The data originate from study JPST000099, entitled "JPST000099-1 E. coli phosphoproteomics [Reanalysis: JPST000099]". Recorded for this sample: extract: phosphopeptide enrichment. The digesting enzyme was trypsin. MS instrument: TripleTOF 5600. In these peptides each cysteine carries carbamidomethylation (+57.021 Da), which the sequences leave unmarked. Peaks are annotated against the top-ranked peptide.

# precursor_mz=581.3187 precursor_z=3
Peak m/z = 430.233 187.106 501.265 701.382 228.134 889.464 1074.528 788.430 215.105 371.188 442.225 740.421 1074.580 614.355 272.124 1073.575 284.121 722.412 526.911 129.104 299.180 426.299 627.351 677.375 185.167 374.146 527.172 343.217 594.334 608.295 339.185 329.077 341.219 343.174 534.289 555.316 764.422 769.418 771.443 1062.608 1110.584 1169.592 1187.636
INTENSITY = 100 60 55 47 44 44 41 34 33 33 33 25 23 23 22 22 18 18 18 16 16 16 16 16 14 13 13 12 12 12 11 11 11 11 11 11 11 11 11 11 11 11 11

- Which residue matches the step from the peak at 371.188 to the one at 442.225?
  Observed difference: 71.037. Matching residue: alanine (A). Residue mass: 71.037.

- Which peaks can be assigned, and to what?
  129.104 = y1-H2O | 187.106 = a2 | 215.105 = b2 | 228.134 = GVA internal | 272.124 = b3 | 341.219 = GVAI internal | 371.188 = b4 | 430.233 = y4 | 442.225 = b5 | 501.265 = y5 | 555.316 = b6 | 614.355 = y6 | 677.375 = y14-H2O++ | 701.382 = y7 | 764.422 = y16++ | 788.430 = y8 | 889.464 = y9 | 1074.528 = y11 | 1110.584 = b12-H2O | 1187.636 = y12

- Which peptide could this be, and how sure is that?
  DVGVAIIGQTSSLAPADK, very strong

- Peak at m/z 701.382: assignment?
  m/z 701.382 corresponds to y7, i.e. the last 7 residues (SLAPADK), charge 1+.